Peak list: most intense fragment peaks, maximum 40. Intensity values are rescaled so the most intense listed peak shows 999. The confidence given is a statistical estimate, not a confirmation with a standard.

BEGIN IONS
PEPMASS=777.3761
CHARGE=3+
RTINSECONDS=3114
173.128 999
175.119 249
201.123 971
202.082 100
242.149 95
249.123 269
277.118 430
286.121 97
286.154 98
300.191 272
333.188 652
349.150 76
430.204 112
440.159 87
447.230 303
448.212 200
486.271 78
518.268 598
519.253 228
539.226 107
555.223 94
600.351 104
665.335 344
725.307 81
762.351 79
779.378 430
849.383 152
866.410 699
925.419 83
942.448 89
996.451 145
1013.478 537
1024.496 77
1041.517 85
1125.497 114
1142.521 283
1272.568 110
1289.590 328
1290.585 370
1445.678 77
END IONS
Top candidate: TVVWNGPMGVFEFSNFANGTR
P(correct): 99%
Lower-ranked matches: -
Calculated monoisotopic mass: 2329.0950 Da
Precursor mass error: +4.9 ppm
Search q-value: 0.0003
Organism: Acetivibrio thermocellus
Order not fixed by the main ion series: T1-V2, N5-M8, G19-T20
Peak identities: 175.12 [y1] | 333.19 [y3] | 447.23 [y4] | 518.27 [y5] | 665.34 [y6] | 779.38 [y7] | 866.41 [y8] | 1013.48 [y9] | 1142.52 [y10] | 1289.59 [y11] | 1445.68 [y13] | 201.12 [b2] | 300.19 [b3] | 486.27 [b4] | 942.45 [b9] | 1041.52 [b10] | 430.20 [y4-NH3] | 762.35 [y7-NH3] | 849.38 [y8-NH3] | 996.45 [y9-NH3] | 1125.50 [y10-NH3] | 1272.57 [y11-NH3] | 925.42 [b9-NH3] | 1024.50 [b10-NH3] | 173.13 [a2] | 202.08 [int SN] | 249.12 [int FE-CO] | 277.12 [int FE] | 286.12 [int GPM] | 286.15 [int VW] | 349.15 [int FSN] | 1290.59 [y11 13C]

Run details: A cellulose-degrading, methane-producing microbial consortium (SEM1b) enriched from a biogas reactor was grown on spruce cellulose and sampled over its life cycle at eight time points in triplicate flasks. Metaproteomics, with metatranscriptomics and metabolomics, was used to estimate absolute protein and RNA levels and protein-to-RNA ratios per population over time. Digestion was done with trypsin. Spectra from Q Exactive, fragmentation method HCD.